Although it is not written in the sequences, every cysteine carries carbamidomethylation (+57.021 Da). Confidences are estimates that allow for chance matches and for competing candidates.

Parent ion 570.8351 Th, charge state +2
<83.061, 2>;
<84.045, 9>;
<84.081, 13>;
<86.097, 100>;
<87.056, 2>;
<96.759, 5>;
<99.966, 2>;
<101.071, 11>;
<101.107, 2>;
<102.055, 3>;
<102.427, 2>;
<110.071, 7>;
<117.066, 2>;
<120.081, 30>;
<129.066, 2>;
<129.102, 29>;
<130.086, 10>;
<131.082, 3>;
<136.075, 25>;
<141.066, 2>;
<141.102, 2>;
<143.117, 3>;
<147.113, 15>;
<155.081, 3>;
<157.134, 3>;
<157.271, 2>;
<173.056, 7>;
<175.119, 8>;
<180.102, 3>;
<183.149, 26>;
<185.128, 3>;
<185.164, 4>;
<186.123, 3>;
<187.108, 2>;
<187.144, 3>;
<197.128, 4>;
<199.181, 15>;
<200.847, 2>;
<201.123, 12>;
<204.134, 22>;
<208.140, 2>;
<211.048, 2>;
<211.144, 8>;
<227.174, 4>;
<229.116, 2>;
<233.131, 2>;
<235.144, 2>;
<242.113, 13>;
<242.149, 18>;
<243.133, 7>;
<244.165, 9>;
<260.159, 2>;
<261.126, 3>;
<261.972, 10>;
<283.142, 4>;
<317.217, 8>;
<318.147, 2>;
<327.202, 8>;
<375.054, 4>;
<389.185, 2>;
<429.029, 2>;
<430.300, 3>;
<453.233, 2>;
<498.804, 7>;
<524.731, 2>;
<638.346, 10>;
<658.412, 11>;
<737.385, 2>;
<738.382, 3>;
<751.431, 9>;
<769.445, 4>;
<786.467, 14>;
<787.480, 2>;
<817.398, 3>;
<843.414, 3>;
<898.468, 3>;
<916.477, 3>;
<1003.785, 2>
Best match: SGPIQVELIGK
Confidence in the match: 99%
Competing matches: -
Modified residues: none
Molecular formula: C51H89N13O16
Intensity explained: 47%
Bond coverage: 8 of 10
From protein: Dynein heavy chain, cytosolic (TRIADDRAFT_24890, B3RXD8)
Location: 2000-2010
Measured neutral mass: 1139.656 Da
Order not fixed by the main ion series: S1-G2, V6-E7
Annotation: 84.05: immonium E-H2O; 84.08: immonium K-NH3; 86.10: immonium L/I; 101.07: immonium Q; 101.11: immonium K; 102.06: immonium E; 117.07: a2; 129.10: y1-H2O; 130.09: y1-NH3; 147.11: y1; 186.12: y2-H2O; 187.11: y2-NH3; 204.13: y2; 242.11: b3; 317.22: y3; 430.30: y4; 498.80: y9²⁺; 658.41: y6; 769.45: y7-NH3; 786.47: y7
Another precursor seems to contribute: AGIM(+15.99)LSGTFVK, 2+, precursor 570.31. Ions: 129.07: b2; 242.15: b3; 389.19: b4; 638.35: y6; 751.43: y7; 898.47: y8

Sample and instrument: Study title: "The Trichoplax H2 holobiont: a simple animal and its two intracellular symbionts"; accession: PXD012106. organism=Trichoplax sp. H2. Experimental condition: material: whole animals. Digestion of the proteins employed trypsin. Data were collected with HCD fragmentation on Q Exactive.